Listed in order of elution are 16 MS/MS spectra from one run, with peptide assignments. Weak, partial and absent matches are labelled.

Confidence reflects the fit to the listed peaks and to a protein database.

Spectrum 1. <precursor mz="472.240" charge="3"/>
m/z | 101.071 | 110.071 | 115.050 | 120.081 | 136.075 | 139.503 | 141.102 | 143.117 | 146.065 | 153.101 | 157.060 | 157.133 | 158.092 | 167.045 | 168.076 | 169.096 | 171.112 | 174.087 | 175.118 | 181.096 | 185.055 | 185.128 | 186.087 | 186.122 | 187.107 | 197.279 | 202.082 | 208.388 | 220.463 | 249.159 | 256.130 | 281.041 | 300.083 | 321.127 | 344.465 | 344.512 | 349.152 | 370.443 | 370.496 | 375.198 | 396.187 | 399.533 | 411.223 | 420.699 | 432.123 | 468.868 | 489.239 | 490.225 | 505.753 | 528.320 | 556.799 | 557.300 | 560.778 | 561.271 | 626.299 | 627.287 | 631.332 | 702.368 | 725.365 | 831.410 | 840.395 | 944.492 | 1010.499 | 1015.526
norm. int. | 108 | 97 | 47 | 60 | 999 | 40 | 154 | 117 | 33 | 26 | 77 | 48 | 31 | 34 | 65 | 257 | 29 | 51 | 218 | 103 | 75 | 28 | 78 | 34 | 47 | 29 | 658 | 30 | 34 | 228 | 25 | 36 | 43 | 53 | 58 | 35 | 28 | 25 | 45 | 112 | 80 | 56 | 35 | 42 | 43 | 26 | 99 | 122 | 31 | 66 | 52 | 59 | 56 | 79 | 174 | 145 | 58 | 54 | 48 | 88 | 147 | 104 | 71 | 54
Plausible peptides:
#1 LYQGIN(deam)VHNAER [fairly high]
#2 LYQGINVHN(deam)AER [very low]
Assignments (first sequence):
136.075	imm(Y)
249.159	a2
175.118	y1
626.299	y5
840.395	y7
143.117	int GI-CO
375.198	y3
101.071	imm(Q)
489.239	y4
110.071	imm(H)
561.271	y10-NH3++
186.087	int QG
1010.499	y9
557.300	b5-H2O
560.778	y10-H2O++
725.365	y6
420.699	y7++
505.753	y9++
158.092	y1-NH3
171.112	int GI
349.152	int YQG

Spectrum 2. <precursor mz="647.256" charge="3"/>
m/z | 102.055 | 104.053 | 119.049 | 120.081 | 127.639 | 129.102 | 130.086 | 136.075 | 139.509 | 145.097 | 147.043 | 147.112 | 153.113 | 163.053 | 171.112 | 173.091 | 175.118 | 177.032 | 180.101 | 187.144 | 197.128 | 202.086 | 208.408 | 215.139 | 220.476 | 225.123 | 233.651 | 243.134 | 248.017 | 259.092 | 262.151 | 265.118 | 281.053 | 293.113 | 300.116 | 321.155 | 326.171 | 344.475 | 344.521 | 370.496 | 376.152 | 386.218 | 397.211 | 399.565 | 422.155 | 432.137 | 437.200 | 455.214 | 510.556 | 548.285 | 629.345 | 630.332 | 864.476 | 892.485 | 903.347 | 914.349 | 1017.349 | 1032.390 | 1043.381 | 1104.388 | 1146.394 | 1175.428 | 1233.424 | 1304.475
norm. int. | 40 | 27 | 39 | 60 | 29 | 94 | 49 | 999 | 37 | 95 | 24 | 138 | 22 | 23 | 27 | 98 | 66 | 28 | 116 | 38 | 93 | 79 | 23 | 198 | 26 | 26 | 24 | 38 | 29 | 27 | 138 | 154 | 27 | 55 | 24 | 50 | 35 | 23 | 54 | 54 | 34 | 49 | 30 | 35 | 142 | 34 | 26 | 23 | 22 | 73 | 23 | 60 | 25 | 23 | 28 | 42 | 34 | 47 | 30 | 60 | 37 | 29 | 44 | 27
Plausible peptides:
#1 YEEITASCSC(gsh)GNVMK [fairly high]
Assignments:
136.075	imm(Y)
215.139	int IT
265.118	a2
422.155	b3
147.112	y1
173.091	int TA
145.097	int TA-CO
129.102	y1-H2O
197.128	int IT-H2O
548.285	y5
293.113	b2
130.086	y1-NH3
1233.424	y9
102.055	imm(E)
243.134	int EI
187.144	int IT-CO
1146.394	y8
1043.381	y7
1304.475	y10
104.053	imm(M)
259.092	int EE
225.123	int EI-H2O

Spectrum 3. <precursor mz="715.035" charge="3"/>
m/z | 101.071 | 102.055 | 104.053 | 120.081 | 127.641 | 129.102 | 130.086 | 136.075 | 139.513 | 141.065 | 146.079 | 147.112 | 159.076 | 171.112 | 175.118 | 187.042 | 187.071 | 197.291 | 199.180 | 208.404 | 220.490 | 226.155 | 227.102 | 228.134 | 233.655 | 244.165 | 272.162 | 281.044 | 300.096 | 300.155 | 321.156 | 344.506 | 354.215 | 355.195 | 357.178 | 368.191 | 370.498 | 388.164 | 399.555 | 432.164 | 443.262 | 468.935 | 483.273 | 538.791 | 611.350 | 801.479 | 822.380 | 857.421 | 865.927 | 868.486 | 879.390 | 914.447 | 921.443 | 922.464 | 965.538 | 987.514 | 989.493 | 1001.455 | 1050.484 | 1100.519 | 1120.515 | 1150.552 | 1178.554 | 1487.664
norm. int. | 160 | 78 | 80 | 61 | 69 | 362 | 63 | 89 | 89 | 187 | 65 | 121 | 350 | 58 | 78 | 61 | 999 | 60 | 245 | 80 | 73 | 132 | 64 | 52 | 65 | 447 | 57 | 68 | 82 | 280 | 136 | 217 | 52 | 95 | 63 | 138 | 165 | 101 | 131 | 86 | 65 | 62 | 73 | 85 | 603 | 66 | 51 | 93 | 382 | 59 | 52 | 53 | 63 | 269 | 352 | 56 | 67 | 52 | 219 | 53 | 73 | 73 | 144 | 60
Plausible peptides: unknown

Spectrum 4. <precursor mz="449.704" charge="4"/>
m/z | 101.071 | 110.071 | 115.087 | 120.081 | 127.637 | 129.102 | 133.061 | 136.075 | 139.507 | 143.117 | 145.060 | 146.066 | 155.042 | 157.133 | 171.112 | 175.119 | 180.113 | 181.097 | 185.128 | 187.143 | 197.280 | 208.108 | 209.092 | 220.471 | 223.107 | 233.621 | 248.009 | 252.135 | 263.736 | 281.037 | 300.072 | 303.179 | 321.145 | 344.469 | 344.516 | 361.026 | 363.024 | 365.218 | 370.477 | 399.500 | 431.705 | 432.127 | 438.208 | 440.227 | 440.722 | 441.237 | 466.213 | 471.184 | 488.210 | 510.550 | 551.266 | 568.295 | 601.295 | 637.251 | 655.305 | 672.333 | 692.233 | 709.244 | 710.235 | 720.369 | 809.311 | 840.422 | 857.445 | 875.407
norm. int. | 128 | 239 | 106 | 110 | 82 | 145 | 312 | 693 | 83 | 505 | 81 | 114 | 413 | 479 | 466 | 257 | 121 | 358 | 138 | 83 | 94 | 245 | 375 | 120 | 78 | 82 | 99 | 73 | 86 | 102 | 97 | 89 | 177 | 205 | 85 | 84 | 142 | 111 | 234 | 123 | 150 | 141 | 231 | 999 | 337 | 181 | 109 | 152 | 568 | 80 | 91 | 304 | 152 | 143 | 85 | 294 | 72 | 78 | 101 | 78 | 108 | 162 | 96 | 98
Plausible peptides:
#1 VAALEGDVLGSYQHGAR + an iron(III) ion in place of three protons (+52.911 Da) (site open) [low]
Assignments:
136.075	imm(Y)
143.117	a2
171.112	b2
568.295	y5
175.119	y1
110.071	imm(H)
438.208	y8++
101.071	imm(Q)
875.407	y8
551.266	y5-NH3
303.179	y3
709.244	b7

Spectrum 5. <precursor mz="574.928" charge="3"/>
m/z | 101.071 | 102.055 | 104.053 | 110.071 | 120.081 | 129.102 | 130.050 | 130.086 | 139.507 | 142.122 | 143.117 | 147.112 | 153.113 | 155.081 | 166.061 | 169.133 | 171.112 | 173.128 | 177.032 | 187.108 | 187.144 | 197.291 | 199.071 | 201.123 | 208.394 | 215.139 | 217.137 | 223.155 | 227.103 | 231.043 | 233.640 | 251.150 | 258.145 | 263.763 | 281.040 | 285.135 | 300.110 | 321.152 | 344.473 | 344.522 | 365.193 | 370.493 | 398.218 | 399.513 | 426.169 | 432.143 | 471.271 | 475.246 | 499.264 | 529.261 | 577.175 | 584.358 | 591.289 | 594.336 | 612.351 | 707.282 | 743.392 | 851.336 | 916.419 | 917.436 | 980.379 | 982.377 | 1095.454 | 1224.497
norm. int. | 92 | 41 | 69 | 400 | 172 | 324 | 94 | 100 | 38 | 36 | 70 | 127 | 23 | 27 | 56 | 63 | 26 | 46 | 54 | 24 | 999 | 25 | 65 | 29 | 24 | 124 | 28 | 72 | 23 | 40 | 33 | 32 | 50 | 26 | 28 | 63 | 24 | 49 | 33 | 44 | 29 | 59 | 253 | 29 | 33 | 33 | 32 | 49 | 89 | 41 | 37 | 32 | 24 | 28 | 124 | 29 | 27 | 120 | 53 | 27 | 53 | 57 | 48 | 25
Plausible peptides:
#1 TIFHLMPC(gsh)AEQK [fairly high]
Assignments:
187.144	a2
110.071	imm(H)
129.102	y1-H2O
398.218	int IFH
120.081	imm(F)
147.112	y1
215.139	b2
612.351	b5
130.086	y1-NH3
101.071	imm(Q)
499.264	b4
223.155	int HL-CO
104.053	imm(M)
285.135	int FH
980.379	y6
258.145	y2-NH3
475.246	y4
102.055	imm(E)
529.261	int FHLM
577.175	int PC(gsh)A
471.271	a4
251.150	int HL
584.358	a5
594.336	b5-H2O
743.392	b6
1224.497	y8

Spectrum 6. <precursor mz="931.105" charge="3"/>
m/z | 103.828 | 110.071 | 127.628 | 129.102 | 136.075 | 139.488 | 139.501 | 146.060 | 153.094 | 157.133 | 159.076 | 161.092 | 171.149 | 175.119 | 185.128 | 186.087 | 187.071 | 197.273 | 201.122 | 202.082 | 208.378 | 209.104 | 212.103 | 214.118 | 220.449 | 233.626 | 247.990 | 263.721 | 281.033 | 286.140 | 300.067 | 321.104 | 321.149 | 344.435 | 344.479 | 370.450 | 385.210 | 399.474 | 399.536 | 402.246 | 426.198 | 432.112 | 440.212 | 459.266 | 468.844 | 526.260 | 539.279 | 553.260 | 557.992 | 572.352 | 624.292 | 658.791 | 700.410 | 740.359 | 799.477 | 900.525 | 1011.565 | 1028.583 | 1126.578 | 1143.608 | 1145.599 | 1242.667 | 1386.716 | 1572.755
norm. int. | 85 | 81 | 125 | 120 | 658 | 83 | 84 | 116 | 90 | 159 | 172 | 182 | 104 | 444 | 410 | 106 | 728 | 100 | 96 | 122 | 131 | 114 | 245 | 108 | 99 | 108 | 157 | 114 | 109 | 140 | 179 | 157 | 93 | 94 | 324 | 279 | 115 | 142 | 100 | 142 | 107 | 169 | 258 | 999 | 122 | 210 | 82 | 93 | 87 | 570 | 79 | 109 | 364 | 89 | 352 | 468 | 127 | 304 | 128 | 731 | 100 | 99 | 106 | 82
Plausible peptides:
#1 GEVVNAAC(gsh)AVDAGSVDQTVQLGQVR [medium]
Assignments:
459.266	y4
1143.608	y10
187.071	b2
572.352	y5
900.525	y8
175.119	y1
700.410	y6
799.477	y7
1028.583	y9
159.076	a2
402.246	y3
286.140	b3
1126.578	y10-NH3
1011.565	y9-NH3
385.210	b4
214.118	int VN
186.087	int NA
1242.667	y11
201.122	int TV
553.260	b6-NH3
624.292	b7-NH3

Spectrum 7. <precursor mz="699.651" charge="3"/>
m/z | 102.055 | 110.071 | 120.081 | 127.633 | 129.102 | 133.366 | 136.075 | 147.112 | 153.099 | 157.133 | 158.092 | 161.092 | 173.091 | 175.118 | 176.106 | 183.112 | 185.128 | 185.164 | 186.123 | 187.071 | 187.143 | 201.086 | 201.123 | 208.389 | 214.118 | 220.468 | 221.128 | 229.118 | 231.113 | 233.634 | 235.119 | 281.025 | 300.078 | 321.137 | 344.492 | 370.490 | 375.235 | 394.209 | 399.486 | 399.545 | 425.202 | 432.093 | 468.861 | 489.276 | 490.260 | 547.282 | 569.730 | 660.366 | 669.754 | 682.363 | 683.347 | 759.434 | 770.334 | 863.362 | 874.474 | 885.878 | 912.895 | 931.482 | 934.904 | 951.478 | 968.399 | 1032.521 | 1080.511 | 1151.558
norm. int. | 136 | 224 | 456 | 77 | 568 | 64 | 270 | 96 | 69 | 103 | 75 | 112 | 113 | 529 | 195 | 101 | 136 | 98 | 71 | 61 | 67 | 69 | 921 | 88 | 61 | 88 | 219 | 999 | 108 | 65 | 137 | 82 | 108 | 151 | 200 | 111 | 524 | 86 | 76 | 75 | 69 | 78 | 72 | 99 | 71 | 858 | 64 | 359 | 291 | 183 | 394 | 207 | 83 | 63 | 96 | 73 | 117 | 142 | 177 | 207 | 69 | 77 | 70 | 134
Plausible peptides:
#1 VEVETPEENTGDVIGDLSR and a potassium ion in place of a proton (+37.956 Da), position not fixed by the fragments [fairly high]
Assignments:
229.118	b2
201.123	a2
547.282	y5
175.118	y1
375.235	y3
660.366	y6
759.434	y7
934.904	y17++
931.482	y9
102.055	imm(E)
770.334	y14++
1032.521	y10
158.092	y1-NH3
490.260	y4

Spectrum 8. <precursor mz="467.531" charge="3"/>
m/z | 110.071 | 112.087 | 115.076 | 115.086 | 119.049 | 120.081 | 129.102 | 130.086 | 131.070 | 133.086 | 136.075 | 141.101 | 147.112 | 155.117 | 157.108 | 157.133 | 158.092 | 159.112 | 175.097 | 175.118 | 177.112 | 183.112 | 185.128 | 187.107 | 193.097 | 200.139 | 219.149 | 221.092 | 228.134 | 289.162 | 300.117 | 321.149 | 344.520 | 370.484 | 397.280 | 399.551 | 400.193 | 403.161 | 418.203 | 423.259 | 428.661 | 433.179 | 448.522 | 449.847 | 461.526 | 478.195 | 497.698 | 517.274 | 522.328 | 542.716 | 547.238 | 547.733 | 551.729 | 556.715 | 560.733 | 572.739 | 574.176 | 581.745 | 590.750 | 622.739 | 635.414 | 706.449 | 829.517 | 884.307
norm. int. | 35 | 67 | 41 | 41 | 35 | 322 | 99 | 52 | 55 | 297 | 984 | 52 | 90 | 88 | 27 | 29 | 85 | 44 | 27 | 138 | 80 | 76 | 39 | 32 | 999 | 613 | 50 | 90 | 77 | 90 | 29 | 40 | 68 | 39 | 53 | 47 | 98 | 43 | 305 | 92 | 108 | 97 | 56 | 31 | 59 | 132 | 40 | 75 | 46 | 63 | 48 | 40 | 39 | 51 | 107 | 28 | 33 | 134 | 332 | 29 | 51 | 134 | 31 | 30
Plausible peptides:
#1 GYSVEYFVEGGR with a calcium ion in place of two protons (+37.947 Da) (unlocalised) [fairly high]
Assignments:
193.097	a2
136.075	imm(Y)
590.750	y10++
120.081	imm(F)
418.203	y4
175.118	y1
581.745	y10-H2O++
400.193	y4-H2O
221.092	b2
289.162	y3
158.092	y1-NH3
517.274	y5
112.087	imm(R-NH3)
461.526	p-H2O+++
448.522	y11+++
547.238	y9++
159.112	int SV-CO
497.698	y8++
574.176	b5
187.107	int SV
884.307	b7
157.108	y1-H2O

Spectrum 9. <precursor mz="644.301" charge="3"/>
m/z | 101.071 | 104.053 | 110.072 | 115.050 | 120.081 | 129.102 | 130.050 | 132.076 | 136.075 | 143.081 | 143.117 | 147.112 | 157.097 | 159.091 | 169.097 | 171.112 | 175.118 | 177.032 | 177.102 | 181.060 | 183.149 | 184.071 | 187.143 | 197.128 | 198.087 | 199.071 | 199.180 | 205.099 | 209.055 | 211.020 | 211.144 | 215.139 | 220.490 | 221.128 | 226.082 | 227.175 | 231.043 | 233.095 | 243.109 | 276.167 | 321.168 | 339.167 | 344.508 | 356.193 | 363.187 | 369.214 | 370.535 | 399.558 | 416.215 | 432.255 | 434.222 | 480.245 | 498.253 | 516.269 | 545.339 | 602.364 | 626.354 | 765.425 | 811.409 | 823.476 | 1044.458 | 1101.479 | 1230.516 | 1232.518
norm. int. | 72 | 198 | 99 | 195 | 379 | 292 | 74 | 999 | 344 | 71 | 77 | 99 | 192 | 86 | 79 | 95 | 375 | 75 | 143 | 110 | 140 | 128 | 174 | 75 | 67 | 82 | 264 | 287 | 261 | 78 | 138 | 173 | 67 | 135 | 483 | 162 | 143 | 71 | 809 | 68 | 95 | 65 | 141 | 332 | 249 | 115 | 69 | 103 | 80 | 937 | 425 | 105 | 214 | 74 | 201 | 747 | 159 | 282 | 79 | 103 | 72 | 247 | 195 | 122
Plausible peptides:
#1 NQILTMGC(gsh)YGIGVTR [fairly high]
Assignments:
432.255	y4
243.109	b2
602.364	y6
226.082	b2-NH3
175.118	y1
136.075	imm(Y)
356.193	b3
765.425	y7
545.339	y5
104.053	imm(M)
1230.516	y9
101.071	imm(Q)
276.167	y2
339.167	b3-NH3

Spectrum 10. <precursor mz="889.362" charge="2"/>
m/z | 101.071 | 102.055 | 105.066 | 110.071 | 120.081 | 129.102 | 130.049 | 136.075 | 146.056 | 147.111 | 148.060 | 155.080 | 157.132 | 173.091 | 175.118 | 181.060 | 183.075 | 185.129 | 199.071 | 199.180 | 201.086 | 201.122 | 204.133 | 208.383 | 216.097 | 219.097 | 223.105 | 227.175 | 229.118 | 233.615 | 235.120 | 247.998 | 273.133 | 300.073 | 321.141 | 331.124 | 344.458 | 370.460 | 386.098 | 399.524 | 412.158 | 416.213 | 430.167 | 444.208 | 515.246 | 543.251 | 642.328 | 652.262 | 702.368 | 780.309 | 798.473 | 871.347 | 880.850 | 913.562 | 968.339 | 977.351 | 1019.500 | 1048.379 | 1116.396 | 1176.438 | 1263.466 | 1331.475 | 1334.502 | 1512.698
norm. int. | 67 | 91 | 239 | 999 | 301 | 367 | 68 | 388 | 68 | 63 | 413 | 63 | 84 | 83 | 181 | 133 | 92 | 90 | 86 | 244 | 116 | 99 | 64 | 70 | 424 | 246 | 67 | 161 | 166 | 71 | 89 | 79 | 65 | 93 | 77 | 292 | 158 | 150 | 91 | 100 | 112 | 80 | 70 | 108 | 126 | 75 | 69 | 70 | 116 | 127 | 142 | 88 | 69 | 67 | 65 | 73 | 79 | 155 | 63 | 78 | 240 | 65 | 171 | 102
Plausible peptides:
#1 SQDLASQAEESFVEAE and a potassium ion in place of a proton (+37.956 Da), position not fixed by the fragments [fairly high]
Assignments:
216.097	b2
148.060	y1
120.081	imm(F)
331.124	b3
219.097	y2
1263.466	y11
1334.502	y12
1048.379	y9
515.246	b5
201.086	y2-H2O
444.208	b4
386.098	y3
102.055	imm(E)
199.071	b2-NH3
416.213	a4
1176.438	y10
977.351	y8
880.850	p-NH3++
130.049	y1-H2O
101.071	imm(Q)

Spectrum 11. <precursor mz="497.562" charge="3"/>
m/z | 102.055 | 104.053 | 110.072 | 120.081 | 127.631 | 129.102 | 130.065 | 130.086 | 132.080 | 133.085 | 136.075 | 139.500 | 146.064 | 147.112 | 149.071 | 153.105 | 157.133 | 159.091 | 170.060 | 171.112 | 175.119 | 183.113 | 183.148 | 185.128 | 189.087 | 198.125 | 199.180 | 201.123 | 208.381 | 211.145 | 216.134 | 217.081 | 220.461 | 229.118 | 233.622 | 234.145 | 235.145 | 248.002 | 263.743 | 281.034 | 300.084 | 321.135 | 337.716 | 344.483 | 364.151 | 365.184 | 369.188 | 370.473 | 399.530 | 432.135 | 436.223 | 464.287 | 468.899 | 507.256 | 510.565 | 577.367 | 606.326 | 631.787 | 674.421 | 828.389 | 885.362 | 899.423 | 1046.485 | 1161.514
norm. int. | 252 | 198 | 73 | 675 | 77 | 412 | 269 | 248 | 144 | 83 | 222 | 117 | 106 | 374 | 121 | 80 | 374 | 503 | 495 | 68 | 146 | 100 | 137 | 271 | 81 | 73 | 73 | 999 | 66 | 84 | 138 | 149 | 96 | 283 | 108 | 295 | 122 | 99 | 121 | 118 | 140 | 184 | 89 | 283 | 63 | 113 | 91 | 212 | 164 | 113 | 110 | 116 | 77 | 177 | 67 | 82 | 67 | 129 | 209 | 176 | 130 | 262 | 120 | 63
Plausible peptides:
#1 VETDFAAEVAAMSK, carrying a sodium ion in place of a proton (+21.982 Da) at an undetermined site [fairly high]
Assignments:
201.123	a2
120.081	imm(F)
129.102	y1-H2O
147.112	y1
234.145	y2
229.118	b2
899.423	y9
102.055	imm(E)
130.086	y1-NH3
104.053	imm(M)
507.256	y5
828.389	y8
216.134	y2-H2O
885.362	b8
631.787	y12++
1046.485	y10
365.184	y3
436.223	y4
606.326	y6
364.151	int TDF
1161.514	y11

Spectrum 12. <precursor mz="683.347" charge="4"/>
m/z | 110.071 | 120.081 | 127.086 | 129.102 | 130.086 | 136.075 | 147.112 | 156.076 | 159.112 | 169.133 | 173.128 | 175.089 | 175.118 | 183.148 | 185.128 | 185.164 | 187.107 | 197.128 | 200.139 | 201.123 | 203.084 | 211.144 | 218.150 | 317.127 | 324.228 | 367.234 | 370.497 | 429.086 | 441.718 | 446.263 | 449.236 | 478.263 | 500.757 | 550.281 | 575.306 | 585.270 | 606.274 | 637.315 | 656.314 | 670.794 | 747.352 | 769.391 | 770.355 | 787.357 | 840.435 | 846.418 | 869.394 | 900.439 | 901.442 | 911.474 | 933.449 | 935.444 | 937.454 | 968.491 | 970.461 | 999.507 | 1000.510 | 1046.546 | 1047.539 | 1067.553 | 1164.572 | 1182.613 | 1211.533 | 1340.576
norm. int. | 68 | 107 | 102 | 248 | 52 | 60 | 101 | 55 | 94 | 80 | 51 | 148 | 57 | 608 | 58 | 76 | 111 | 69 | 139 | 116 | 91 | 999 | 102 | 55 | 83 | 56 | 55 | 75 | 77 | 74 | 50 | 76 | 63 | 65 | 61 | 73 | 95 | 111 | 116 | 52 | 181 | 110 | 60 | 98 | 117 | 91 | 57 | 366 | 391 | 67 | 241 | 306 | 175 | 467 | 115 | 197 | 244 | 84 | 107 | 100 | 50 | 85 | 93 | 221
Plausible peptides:
#1 TGAFHAAIAAGVPIIPVC(gsh)VSTTSNK [fairly high]
Assignments:
968.491	b11
901.442	y15-H2O++
129.102	y1-H2O
1340.576	y10
937.454	y16-NH3++
840.435	b9
656.314	b7
637.315	y6
769.391	b8
120.081	imm(F)
1047.539	b19++
147.112	y1
1067.553	b12
324.228	int PII
585.270	b6
110.071	imm(H)
911.474	b10
550.281	y5
367.234	int GVPI
130.086	y1-NH3
670.794	y10++
449.236	y4

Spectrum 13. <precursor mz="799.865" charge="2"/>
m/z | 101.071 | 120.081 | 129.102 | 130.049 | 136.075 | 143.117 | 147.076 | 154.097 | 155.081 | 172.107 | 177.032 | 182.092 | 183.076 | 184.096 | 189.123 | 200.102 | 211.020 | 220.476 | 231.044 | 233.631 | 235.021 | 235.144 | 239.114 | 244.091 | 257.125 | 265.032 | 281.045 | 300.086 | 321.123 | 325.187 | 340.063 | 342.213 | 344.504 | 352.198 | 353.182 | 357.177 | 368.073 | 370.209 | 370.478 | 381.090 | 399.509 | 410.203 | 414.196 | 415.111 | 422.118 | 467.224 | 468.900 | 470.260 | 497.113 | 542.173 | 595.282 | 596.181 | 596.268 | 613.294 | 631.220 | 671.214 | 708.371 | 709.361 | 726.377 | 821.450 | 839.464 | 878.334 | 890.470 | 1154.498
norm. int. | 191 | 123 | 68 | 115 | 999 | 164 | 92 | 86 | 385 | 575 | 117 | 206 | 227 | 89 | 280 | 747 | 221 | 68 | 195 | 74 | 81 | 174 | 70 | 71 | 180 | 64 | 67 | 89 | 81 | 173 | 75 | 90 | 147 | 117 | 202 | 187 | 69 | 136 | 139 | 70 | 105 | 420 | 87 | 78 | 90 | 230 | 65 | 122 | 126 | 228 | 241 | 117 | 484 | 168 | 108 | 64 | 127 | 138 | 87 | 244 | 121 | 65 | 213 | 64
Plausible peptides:
#1 QAGLGGEIIC(gsh)YVA [fairly high]
Assignments:
136.075	imm(Y)
200.102	b2
172.107	a2
596.268	b7-NH3
410.203	b5-NH3
189.123	y2
821.450	b9-H2O
595.282	b7-H2O
467.224	b6-NH3
183.076	b2-NH3
182.092	b2-H2O
353.182	b4-NH3
101.071	a1
357.177	int LGGE
257.125	b3
613.294	b7
709.361	b8-NH3
370.209	b4
708.371	b8-H2O
839.464	b9
352.198	b4-H2O
342.213	a4
726.377	b8
244.091	int GGE
239.114	b3-H2O
1154.498	y8-H2O
671.214	int C(gsh)YV

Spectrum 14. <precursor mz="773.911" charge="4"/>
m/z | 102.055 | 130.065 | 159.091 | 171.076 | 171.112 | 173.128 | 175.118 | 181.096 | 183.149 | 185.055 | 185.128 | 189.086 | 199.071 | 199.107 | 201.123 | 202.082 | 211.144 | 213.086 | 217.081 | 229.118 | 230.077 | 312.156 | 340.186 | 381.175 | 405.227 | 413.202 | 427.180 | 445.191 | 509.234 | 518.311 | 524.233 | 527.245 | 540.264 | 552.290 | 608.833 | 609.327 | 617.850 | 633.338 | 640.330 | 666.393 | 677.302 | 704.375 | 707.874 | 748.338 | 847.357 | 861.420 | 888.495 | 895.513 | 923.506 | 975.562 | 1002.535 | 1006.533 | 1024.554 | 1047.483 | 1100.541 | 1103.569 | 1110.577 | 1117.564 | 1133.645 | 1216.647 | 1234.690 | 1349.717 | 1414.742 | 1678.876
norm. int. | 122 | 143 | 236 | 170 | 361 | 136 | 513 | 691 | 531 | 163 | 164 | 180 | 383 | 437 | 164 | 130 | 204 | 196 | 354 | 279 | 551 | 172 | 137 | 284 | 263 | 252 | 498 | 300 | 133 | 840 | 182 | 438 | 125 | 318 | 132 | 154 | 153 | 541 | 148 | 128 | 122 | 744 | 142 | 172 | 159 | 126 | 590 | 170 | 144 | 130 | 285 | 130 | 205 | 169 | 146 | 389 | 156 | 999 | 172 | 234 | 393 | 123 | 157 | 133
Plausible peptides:
#1 ESIDPIEAVRPAWLTPTVN(deam)NIAADLMVR [medium]
#2 ESIDPIEAVRPAWLTPTVNN(deam)IAADLMVR [very low]
Assignments (first sequence):
1117.564	y10
518.311	y4
704.375	y6
181.096	int TP-H2O
888.495	y8
230.077	int N(deam)N
633.338	y5
183.149	int PI-CO
175.118	y1
427.180	b4-H2O
527.245	int PTVN(deam)N
199.107	int TP
199.071	b2-H2O
171.112	int AV
217.081	b2
445.191	b4
1002.535	y9
229.118	int ID
405.227	y3
413.202	int SIDP
159.091	imm(W)
211.144	int PI
213.086	int DP
524.233	b5-H2O
189.086	a2
312.156	b3-H2O
201.123	int SI
185.128	int IA
1414.742	y13
1110.577	b10
640.330	int PTVN(deam)NI
1100.541	y10-NH3
707.874	y13++
340.186	int PIE
173.128	int SI-CO
1678.876	b15
202.082	int N(deam)N-CO
666.393	int PIEAVR
102.055	a1

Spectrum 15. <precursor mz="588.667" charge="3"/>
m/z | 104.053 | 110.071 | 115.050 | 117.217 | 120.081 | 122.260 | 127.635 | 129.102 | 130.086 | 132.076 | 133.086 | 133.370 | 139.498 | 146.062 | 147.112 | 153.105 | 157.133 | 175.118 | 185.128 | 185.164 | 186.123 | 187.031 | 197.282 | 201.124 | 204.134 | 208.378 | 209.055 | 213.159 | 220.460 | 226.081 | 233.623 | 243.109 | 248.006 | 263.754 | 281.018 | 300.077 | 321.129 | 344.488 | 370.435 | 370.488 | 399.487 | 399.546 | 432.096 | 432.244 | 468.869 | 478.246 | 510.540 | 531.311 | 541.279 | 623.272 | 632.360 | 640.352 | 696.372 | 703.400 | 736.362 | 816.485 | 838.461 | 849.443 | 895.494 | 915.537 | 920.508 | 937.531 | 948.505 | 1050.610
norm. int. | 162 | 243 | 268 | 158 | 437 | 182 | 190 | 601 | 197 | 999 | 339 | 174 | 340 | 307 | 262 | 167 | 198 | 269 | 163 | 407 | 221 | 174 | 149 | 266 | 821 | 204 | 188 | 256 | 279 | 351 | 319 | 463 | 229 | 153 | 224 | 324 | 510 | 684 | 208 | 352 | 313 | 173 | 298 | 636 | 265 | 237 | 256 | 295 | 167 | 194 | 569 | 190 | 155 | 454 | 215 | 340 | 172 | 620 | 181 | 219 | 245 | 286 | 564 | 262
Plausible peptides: no peptide assigned

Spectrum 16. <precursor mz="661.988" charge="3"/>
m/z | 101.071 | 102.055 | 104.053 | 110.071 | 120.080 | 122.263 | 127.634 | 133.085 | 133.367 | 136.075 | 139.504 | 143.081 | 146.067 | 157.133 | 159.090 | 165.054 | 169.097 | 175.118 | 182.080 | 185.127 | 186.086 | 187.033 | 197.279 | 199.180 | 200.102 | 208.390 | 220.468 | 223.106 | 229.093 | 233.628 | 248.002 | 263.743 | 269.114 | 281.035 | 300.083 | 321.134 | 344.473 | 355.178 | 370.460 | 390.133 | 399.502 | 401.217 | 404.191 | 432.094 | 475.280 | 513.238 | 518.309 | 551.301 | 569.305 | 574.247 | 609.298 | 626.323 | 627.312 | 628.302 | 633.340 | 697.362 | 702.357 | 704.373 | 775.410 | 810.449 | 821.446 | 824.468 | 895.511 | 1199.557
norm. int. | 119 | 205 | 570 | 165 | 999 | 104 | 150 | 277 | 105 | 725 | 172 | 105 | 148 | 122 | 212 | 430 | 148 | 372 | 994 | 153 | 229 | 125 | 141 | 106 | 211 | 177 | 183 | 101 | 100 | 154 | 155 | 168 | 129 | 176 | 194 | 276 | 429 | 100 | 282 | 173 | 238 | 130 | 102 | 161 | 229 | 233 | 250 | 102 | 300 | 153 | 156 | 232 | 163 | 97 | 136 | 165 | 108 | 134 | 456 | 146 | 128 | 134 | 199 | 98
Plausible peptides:
#1 AQQNAIALMEEIAANFSY [fairly high]
Assignments:
120.080	imm(F)
182.080	y1
136.075	imm(Y)
104.053	imm(M)
513.238	b5
626.323	b6
200.102	b2
102.055	imm(E)
390.133	int MEE
697.362	b7
609.298	b6-NH3
810.449	b8
269.114	y2
101.071	imm(Q)
404.191	int AANF
1199.557	b11

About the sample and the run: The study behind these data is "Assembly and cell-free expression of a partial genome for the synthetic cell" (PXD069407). PURE reactions (37 °C, 16 h) digested overnight with trypsin in ammonium bicarbonate; nano-LC C18 (50 cm, 105 min gradient) on Q Exactive Plus, data-dependent top-10 HCD. Recorded for this sample: material: cell-free expression reaction (PURE system); time: 16 h at 37 °C; extract: tryptic digest. Proteolytic enzyme: trypsin.